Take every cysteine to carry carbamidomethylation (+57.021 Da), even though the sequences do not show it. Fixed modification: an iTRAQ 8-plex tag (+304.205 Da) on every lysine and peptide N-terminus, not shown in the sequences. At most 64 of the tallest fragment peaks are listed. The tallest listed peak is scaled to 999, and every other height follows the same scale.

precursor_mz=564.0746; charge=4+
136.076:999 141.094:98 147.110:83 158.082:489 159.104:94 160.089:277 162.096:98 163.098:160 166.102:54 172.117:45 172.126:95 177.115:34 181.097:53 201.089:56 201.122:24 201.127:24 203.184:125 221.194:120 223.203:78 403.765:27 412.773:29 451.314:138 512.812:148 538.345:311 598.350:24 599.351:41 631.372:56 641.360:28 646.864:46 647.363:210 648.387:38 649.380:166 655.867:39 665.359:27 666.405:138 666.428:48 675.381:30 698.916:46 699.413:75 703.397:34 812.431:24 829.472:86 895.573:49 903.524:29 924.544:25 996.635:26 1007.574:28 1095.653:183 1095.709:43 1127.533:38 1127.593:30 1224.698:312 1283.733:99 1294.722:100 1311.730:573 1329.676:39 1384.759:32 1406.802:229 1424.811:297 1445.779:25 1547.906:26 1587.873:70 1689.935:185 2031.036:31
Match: SKAEAESLYQSK
Confidence: 0.99
Molecular formula: C78[13C]21H165N24[15N]3O31
Calculated monoisotopic mass: 2252.2780 Da
Matched intensity: 57%
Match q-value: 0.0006
Source protein: Keratin, type II cytoskeletal 1 (KRT1, P04264)
Organism: Homo sapiens
Fragment matches: 136.076 immonium Y, 201.122 internal-SL, 403.765 b2-H2O++, 412.773 b2++, 451.314 y1, 512.812 b4++, 538.345 y2, 647.363 b7-H2O++, 648.387 y3-H2O, 649.380 y3-NH3, 666.405 y3, 812.431 y4-NH3, 829.472 y4, 895.573 b3, 924.544 y5-H2O, 1095.653 b5, 1224.698 b6, 1283.733 a7, 1311.730 b7, 1406.802 b8-H2O, 1424.811 b8, 1587.873 b9

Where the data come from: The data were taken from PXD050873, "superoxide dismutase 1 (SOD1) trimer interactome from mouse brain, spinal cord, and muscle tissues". Material from Mus musculus was analysed. Protein digestion was performed with trypsin. Which instrument? 5800 TOF/TOF.